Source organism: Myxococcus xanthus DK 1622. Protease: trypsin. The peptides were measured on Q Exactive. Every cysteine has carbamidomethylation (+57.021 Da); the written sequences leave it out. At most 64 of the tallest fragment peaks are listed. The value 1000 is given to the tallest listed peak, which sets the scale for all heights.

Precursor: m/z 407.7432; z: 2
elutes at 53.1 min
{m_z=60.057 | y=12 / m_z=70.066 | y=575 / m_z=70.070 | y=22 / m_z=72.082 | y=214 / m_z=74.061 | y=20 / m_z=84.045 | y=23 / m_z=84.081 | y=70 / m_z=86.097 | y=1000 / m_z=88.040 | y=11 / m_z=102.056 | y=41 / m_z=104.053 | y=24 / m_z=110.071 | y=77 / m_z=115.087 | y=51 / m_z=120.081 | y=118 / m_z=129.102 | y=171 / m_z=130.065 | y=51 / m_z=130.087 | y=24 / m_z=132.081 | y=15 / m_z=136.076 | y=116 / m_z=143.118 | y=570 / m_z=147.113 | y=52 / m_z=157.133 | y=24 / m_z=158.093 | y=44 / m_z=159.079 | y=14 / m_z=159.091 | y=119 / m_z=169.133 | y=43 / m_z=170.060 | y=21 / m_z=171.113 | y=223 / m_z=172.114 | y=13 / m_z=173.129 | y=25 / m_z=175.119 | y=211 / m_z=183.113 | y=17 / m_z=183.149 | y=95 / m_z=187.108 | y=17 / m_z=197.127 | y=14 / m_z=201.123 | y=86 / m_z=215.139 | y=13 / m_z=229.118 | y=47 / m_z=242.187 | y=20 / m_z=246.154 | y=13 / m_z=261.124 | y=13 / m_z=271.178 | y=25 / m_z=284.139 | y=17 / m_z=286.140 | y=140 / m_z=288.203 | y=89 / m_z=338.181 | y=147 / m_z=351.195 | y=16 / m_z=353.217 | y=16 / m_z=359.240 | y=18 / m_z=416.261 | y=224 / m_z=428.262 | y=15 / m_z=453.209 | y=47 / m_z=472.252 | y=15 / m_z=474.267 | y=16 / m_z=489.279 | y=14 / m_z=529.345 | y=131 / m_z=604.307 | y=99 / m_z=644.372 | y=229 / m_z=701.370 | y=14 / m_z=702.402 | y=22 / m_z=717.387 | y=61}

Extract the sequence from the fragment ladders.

Precursor m/z 407.7432, charge 2+, neutral mass 813.472 Da.

y-ion ladder, read starting at the C-terminus, from H2O plus a proton (19.018):
y1 175.119: +156.101 = R
y2 288.203: +113.084 = L/I
y3 359.240: +71.037 = A
y4 416.261: +57.021 = G
y5 529.345: +113.084 = L/I
y6 644.372: +115.027 = D
Intact peptide (MH+) less the final y ion: 170.11 = a gap that may be A + V, or G + L/I (this step gives no order)

b series from the N-terminal end, starting value H+ (1.007):
b2 171.113: +170.106 = a gap that may be A + V, or G + L/I (this step gives no order)
b3 286.140: +115.027 = D

These steps get as far as [gap 170.106]DLGALR, leaving the gaps open. L stands for leucine or isoleucine, which have the same mass.

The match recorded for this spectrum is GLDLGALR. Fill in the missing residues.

170.106: GL, 170.106 by calculation
Its calculated mass is 813.471 Da, and the precursor gives 813.472.

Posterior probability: 0.99
Labelled peaks: {"imm(L/I)": 86.10, "imm(D)": 88.04, "a2": 143.12, "y1-NH3": 158.09, "b2": 171.11, "b2 M+1": 172.11, "y1": 175.12, "internal LD-CO": 201.12, "internal LD": 229.12, "y2-NH3": 271.18, "b3": 286.14, "y2": 288.20, "y3": 359.24, "y4": 416.26, "y5": 529.35, "y6": 644.37}